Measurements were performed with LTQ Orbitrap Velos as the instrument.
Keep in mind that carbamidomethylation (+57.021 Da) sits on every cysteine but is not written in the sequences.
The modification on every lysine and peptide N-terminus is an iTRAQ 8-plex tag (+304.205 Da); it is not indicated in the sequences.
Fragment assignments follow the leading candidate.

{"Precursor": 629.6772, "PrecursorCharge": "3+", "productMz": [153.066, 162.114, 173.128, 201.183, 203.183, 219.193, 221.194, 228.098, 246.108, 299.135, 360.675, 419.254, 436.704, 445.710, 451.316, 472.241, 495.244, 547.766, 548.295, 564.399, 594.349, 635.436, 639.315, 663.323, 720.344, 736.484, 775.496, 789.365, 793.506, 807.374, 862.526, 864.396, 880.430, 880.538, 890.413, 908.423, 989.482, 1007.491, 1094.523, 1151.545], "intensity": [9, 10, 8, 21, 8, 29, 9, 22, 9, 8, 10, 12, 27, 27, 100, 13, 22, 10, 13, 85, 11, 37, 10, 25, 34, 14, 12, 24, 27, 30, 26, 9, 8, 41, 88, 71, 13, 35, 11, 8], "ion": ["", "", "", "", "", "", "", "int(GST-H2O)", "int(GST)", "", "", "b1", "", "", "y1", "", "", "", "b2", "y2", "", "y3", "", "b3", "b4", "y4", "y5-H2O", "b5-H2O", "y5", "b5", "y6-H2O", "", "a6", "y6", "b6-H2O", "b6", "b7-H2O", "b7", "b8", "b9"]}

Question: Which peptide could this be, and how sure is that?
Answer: NEDGSTVSGTALK
Posterior probability: 0.99
Alternatives: none found

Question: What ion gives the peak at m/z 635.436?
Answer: m/z 635.436: y3, the last 3 residues (ALK), charge 1+.

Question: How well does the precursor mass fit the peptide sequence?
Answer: m/z calculated: 629.6808. Resulting error: -5.8 ppm.

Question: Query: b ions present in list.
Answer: b1, b2, b3, b4, b5, b6, b7, b8 and b9.

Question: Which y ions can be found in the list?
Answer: y1, y2, y3, y4, y5 and y6.